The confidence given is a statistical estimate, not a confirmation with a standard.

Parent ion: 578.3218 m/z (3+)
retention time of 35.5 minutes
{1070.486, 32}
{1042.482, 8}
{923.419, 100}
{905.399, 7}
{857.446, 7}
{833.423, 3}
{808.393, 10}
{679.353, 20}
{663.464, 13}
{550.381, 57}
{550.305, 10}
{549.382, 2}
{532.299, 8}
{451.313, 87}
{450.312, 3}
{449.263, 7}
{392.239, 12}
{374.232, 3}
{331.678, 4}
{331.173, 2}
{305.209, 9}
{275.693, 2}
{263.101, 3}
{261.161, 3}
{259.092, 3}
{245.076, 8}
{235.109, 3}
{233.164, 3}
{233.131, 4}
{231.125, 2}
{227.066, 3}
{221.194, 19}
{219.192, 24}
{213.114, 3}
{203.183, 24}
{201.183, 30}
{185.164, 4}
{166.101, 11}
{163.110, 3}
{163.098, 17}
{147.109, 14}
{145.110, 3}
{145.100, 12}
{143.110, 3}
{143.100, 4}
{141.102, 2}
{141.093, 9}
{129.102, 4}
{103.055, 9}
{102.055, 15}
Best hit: [iTRAQ8plex]-SGTEEDFLVK[iTRAQ8plex]
Confidence in the match: confident
Modifications: an iTRAQ 8-plex tag on the N-terminus and an iTRAQ 8-plex tag on K10 | Molecular formula: C63[13C]14H125N17[15N]2O25 | Error: -4.0 ppm | Bond coverage: 9 of 9 | Neutral mass: 1731.944 Da | Termini: one end was not made by the enzyme | Residues whose order the peaks leave open: none
Labelled peaks: 451.313 (y1) | 550.381 (y2) | 275.693 (y2++) | 663.464 (y3) | 392.239 (b1) | 449.263 (b2) | 550.305 (b3) | 679.353 (b4) | 808.393 (b5) | 923.419 (b6) | 1070.486 (b7) | 532.299 (b3-H2O) | 905.399 (b6-H2O) | 227.066 (int ED-H2O) | 245.076 (int ED) | 259.092 (int EE) | 263.101 (int DF) | 102.055 (immonium E) | 305.209 (whole tag)

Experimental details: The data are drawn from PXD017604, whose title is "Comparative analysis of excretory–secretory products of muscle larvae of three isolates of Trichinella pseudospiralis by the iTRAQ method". The sample was prepared from Trichinella pseudospiralis. Excretory-secretory products of muscle larvae from three geographic isolates of Trichinella pseudospiralis (Russia, USA, Australia) were compared by iTRAQ-based quantitative proteomics. Each isolate was labelled with two iTRAQ channels, and all six were pooled, so every run holds all isolates. Sample details: material: excretory-secretory products of muscle larvae; time: muscle larva stage; isolates mixed: USA, Australia, Russia (2 channels each). The digest was prepared with trypsin. Spectrometer: Q Exactive.